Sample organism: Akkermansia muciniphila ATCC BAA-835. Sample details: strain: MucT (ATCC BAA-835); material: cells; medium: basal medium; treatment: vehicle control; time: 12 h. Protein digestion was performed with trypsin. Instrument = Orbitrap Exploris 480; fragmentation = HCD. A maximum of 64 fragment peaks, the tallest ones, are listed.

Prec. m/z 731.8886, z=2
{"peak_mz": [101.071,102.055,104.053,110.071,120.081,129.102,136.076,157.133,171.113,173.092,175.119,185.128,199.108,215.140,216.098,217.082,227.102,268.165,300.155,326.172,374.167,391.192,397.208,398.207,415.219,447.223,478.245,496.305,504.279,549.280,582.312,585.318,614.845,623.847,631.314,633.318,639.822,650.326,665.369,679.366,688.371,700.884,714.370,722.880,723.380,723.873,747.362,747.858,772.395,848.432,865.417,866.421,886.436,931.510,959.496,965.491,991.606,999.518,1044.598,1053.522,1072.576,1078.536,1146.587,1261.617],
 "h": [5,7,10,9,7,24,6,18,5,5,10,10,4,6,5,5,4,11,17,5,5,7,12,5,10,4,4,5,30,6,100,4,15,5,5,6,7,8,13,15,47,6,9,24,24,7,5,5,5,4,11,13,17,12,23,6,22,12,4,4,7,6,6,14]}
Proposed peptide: ALDFLNREIRES (prob. 99%)
Modified residues: none; Molecular formula: C63H103N19O21; Share of listed intensity explained: 53%; Bond coverage: 8 of 11; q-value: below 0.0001; Source protein: Uncharacterized protein (Amuc_0224, B2UMB8); Neutral mass: 1461.763 Da; Stretches of unproven order: A1-L2, L5-R7
Peak labels: 102.06 = E immonium | 120.08 = F immonium | 157.13 = a2+ | 185.13 = b2+ | 217.08 = y2-H2O+ | 300.16 = b3+ | 374.17 = y3-NH3+ | 391.19 = y3+ | 447.22 = b4+ | 504.28 = y4+ | 582.31 = y9++ | 614.85 = b10++ | 631.31 = y10-NH3++ | 633.32 = y5+ | 639.82 = y10++ | 679.37 = b11++ | 722.88 = parent-H2O++ | 723.38 = parent-NH3++ | 772.40 = y6-NH3+ | 886.44 = y7-NH3+ | 959.50 = b8+ | 999.52 = y8-NH3+ | 1072.58 = b9+ | 1146.59 = y9-NH3+ | 1261.62 = y10-NH3+